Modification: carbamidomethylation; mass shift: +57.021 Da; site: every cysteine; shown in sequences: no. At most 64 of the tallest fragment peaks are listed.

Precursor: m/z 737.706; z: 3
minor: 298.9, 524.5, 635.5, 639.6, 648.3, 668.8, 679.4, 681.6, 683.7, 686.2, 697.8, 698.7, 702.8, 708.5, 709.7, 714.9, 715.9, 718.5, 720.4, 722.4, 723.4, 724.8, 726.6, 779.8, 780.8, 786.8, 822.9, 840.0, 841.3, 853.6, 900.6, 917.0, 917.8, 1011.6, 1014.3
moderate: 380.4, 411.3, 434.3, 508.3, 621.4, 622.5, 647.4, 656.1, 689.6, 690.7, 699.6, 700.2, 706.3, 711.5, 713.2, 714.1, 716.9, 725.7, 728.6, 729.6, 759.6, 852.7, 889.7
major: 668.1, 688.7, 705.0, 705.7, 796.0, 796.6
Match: (pyro)-QVPAEILPSPQKT(ph)PEVTASR (moderate); alternatively (pyro)-QVPAEILPS(ph)PQKTPEVTASR (very weak)
Measured neutral mass: 2210.096 Da
Peak identities under the best match: 434.3 [y4], 759.6 [y7], 647.4 [y11²⁺], 796.0 [y14²⁺], 852.7 [y15²⁺], 917.0 [y16²⁺], 668.1 [y18³⁺], 621.4 [b6], 900.6 [b9-H2O], 690.7 [y13-H3PO4²⁺ or y12²⁺], 705.0 [parent-H3PO4³⁺], 622.5 [b6 M+1]

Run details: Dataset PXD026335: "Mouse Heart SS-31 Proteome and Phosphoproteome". The sample is from Mus musculus. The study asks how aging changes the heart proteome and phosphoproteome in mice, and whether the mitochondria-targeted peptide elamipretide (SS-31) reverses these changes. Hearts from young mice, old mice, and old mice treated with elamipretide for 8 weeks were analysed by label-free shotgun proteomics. Sample details: material: heart; extract: phosphopeptide enrichment (Fe-IMAC); method: LTQ Orbitrap Velos, CID ion trap MS/MS. The digesting enzyme was trypsin. Precursors were fragmented using CID. Fragments were measured at unit resolution, so match them within 0.5 m/z.